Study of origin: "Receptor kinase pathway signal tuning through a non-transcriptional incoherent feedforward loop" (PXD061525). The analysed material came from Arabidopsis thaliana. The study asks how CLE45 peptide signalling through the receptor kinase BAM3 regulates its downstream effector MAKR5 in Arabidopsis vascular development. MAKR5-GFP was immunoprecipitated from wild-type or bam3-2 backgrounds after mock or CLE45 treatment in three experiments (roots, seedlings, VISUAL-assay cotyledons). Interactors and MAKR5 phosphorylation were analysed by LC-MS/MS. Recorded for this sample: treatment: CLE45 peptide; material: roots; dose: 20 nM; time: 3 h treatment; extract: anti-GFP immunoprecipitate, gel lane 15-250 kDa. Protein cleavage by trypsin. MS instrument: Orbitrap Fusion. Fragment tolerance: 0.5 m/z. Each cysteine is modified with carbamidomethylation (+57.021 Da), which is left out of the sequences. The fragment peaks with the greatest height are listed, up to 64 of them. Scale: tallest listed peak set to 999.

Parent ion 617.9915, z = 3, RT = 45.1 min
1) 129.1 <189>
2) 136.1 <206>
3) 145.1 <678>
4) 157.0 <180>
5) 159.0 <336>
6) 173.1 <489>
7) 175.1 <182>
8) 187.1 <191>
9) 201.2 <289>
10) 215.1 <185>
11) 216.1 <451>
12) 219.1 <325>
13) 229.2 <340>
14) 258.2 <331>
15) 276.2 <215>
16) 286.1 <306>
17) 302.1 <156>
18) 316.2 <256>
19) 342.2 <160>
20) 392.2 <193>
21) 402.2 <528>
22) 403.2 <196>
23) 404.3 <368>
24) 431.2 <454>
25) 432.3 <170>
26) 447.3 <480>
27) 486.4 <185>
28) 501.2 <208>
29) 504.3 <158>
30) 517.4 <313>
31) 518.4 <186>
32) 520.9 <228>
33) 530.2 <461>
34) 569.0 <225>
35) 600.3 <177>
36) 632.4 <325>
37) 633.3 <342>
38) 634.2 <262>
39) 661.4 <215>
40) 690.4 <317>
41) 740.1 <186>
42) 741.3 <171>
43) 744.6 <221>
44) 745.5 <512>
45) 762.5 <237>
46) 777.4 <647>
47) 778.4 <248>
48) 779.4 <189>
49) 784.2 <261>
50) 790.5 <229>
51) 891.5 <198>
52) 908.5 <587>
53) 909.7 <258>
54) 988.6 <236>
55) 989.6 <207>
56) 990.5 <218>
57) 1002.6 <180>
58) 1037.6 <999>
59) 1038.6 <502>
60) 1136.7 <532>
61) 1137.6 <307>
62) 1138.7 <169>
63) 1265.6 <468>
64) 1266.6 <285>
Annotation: 276.2 (y2 +EK); 404.3 (y3 +K); 517.4 (y4 +I); 632.4 (y5 +D); 745.5 (y6 +I); 908.5 (y7 +Y); 1037.6 (y8 +E); 1136.7 (y9 +V); 569.0 (y9^2+); 1265.6 (y10 +E); 633.3 (y10^2+); 784.2 (y13^2+ +SDV); 173.1 (b2 +TA); 286.1 (b3 +I); 129.1 (y1-H2O); 891.5 (y7-NH3); 145.1 (a2); 258.2 (a3); 136.1 (Imm-Y); 909.7 (y7 isotope); 1038.6 (y8 isotope); 1137.6 (y9 isotope); 1266.6 (y10 isotope)
Suggested sequence: TAISDVEVEYIDIKEK
Confidence in the match: almost certain, 99%
Runners-up: n/a
Mods: none | Molecular formula: C82H134N18O30 | Precursor mass error: +0.7 ppm | Intensity explained: 46% | Bonds covered: 11 of 15 | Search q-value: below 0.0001 | Neutral mass: 1850.953 Da | Order not shown by the fragments: T1-A2, S4-V6, E15-K16